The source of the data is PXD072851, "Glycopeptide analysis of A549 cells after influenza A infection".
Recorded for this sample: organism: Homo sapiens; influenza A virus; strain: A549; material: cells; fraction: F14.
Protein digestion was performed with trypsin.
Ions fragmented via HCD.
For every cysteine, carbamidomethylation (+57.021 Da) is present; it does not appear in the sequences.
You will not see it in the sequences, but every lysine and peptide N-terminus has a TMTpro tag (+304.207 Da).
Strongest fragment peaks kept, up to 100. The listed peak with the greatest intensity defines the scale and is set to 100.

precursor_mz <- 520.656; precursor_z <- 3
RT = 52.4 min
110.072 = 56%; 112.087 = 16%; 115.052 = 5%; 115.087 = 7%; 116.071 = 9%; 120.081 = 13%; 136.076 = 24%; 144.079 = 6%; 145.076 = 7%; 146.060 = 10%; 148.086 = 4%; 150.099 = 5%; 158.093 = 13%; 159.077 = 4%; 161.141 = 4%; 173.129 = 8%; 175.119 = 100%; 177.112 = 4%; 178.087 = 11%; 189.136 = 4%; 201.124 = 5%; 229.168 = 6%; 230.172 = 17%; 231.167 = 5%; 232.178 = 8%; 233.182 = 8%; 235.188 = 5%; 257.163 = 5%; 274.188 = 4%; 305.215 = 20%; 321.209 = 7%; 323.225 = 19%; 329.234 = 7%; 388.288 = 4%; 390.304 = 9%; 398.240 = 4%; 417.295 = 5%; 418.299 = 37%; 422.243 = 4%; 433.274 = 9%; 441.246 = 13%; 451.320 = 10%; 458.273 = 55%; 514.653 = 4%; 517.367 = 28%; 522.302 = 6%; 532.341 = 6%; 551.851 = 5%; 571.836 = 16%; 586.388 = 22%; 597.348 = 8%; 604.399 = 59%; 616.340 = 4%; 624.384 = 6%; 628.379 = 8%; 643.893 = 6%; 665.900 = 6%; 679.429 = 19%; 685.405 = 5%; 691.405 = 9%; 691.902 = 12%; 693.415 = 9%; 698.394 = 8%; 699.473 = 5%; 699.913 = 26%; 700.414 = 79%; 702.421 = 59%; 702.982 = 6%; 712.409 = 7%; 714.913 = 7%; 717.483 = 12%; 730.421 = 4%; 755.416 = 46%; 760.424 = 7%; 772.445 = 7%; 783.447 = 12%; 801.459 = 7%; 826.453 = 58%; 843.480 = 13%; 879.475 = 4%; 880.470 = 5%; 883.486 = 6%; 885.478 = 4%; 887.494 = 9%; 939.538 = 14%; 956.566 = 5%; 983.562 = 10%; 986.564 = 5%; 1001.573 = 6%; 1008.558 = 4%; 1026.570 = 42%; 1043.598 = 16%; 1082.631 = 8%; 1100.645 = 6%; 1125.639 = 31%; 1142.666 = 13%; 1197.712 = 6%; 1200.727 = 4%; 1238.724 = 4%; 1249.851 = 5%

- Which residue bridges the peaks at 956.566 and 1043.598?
  Gap 87.032: serine (S), residue mass 87.032.

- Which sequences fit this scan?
  LVSIAGTRPSVR
Certainty: near certain
Alternatives: none

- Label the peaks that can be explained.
  112.09 Imm-R-NH3, 158.09 y1-NH3+, 159.08 int(GT), 173.13 int(SI-CO), 175.12 y1+, 201.12 int(SI), 257.16 y2-NH3+, 274.19 y2+, 305.22 intact tag, 390.30 a1+, 418.30 b1+, 422.24 y8++, 441.25 y4-NH3+, 458.27 y4+, 514.65 p-H2O+++, 517.37 b2+, 522.30 y10++, 551.85 b8++, 571.84 y11++, 586.39 b3-H2O+, 597.35 y5-NH3+, 604.40 b3+, 643.89 b10++, 698.39 y6-NH3+, 699.47 b4-H2O+, 717.48 b4+, 755.42 y7-NH3+, 772.45 y7+, 826.45 y8-NH3+, 843.48 y8+, 939.54 y9-NH3+, 956.57 y9+, 1026.57 y10-NH3+, 1043.60 y10+, 1125.64 y11-NH3+, 1142.67 y11+

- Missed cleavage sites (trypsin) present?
  Count: 0.